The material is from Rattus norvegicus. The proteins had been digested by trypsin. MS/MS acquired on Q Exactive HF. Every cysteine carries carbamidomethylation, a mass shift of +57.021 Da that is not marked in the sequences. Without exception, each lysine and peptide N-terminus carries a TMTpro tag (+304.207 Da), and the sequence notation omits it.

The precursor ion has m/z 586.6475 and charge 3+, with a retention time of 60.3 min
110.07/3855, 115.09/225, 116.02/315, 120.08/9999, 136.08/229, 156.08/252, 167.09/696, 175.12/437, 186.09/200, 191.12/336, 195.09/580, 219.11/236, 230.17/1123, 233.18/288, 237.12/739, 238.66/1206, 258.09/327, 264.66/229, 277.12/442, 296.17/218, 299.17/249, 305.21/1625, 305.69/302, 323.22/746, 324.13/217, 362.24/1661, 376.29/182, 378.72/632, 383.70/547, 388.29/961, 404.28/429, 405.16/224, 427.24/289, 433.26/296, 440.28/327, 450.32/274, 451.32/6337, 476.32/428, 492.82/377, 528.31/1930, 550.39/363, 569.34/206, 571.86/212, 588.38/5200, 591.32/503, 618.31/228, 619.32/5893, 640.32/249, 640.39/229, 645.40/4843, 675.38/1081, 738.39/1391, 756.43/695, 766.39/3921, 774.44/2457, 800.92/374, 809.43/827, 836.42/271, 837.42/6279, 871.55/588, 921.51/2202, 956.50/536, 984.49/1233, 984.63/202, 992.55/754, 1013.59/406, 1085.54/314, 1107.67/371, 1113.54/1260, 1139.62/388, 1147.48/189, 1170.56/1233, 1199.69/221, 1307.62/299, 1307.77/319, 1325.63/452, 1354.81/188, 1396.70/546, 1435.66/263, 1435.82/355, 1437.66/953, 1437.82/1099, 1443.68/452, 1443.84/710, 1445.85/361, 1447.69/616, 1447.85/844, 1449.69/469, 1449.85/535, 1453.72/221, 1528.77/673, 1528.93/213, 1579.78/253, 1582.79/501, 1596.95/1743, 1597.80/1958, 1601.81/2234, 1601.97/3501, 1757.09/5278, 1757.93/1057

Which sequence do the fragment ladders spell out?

Precursor (3+) at m/z 586.6475: neutral mass 1756.921 Da.

y series, read from the C-terminus, starting from water plus a proton (19.018):
y1 451.32: +432.30 = K(+304.21)
y2 588.38: +137.06 = H
y3 645.40: +57.02 = G
y4 774.44: +129.04 = E
y5 921.51: +147.07 = F
y6 992.55: +71.04 = A
y7 1139.62: +147.07 = F
y9 1396.70: +257.08 = perhaps C(+57.02) + P (order unknown)
What remains between the final y ion and the whole peptide (MH+)? 361.23 = G with the terminal +304.21

From the N-terminus, the b series, with one proton (1.007) as its origin:
b1 362.24: +361.23 = G with the terminal +304.21
b3 619.32: +257.08 = perhaps C(+57.02) + P (order unknown)
b4 766.39: +147.07 = F
b5 837.42: +71.03 = A
b6 984.49: +147.07 = F
b7 1113.54: +129.05 = E
b8 1170.56: +57.02 = G
b9 1307.62: +137.06 = H
The whole peptide (MH+ - H2O) lies 432.30 above the last b ion, matching K(+304.21)

That gives G[gap 257.08]FAFEGHK; these steps do not settle the rest.

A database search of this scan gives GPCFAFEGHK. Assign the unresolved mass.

PC(+57.02) weighs 257.083, for the gap of 257.08.
The peptide's calculated mass is 1756.922 Da.

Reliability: secure
What each peak is: 110.07 (Imm-H) | 120.08 (Imm-F) | 167.09 (GH-CO internal) | 191.12 (FA-CO internal) | 195.09 (GH internal) | 219.11 (FA internal) | 258.09 (PC internal) | 277.12 (FE internal) | 305.21 (tag ion) | 324.13 (EGH internal) | 362.24 (b1) | 378.72 (y4-H2O²⁺) | 405.16 (PCF internal) | 451.32 (y1) | 588.38 (y2) | 591.32 (a3) | 619.32 (b3) | 645.40 (y3) | 738.39 (a4) | 756.43 (y4-H2O) | 766.39 (b4) | 774.44 (y4) | 809.43 (a5) | 837.42 (b5) | 921.51 (y5) | 956.50 (a6) | 984.49 (b6) | 992.55 (y6) | 1085.54 (a7) | 1113.54 (b7) | 1139.62 (y7) | 1170.56 (b8) | 1307.62 (b9) | 1396.70 (y9) | 1757.93 (prec)